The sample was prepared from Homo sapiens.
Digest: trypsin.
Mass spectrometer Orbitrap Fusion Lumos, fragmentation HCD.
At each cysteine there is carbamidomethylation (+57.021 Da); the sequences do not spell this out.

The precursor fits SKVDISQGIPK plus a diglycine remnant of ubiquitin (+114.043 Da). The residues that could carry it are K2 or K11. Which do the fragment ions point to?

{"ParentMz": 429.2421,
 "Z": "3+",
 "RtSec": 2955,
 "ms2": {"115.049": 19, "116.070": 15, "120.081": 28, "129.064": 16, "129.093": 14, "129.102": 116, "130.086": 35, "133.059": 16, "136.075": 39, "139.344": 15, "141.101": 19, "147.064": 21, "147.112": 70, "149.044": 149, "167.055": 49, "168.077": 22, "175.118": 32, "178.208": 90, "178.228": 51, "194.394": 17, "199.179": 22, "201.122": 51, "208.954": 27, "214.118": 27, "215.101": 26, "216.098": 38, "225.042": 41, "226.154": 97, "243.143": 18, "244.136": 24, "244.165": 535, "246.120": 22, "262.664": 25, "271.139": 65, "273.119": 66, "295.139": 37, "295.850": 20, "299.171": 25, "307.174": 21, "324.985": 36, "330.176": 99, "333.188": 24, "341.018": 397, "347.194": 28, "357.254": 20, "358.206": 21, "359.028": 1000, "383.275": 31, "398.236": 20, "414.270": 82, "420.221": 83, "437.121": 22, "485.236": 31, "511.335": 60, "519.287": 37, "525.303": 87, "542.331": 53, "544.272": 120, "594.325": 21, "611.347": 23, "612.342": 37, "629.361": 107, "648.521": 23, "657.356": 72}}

The modification lies on K2, hence SK[GG]VDISQGIPK. Fits K2, not K11: y2 at 244.165, b4 at 544.272 and y6 at 629.361.

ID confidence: confident, 99%
Labelled peaks:
mz,ion
244.165,y2
544.272,b4
129.102,y1-H2O
629.361,y6
330.176,b2
226.154,y2-H2O
525.303,y5-NH3
414.270,y4
657.356,b5
147.112,y1
273.119,int SQG
542.331,y5
612.342,y6-NH3
130.086,y1-NH3
299.171,int QGI
611.347,y6-H2O
357.254,y3